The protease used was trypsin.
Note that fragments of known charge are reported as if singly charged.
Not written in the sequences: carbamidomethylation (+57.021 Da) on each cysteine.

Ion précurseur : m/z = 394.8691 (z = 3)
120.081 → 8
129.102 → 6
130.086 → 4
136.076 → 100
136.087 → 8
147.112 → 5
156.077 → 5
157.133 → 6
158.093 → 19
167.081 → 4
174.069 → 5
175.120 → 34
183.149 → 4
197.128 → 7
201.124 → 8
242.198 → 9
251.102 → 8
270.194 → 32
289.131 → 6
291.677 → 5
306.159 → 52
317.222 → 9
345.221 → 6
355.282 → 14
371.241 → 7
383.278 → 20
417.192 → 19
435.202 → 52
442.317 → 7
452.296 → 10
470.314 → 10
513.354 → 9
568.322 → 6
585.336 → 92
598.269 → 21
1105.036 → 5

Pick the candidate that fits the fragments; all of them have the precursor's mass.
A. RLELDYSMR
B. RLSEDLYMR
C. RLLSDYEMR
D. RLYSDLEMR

C, that is, RLLSDYEMR. Counting the matched b and y ions gives 3 for A, 3 for B, 8 for C and 4 for D.

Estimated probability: 99%
Marked peaks:
| m/z | ion |
|---|---|
| 136.076 | Y immonium |
| 158.093 | y1-NH3 |
| 175.120 | y1 |
| 201.124 | int LS |
| 242.198 | a2 |
| 270.194 | b2 |
| 289.131 | y2-NH3 |
| 306.159 | y2 |
| 355.282 | a3 |
| 383.278 | b3 |
| 417.192 | y3-H2O |
| 435.202 | y3 |
| 442.317 | a4 |
| 452.296 | b4-H2O |
| 470.314 | b4 |
| 585.336 | b5 |
| 598.269 | y4 |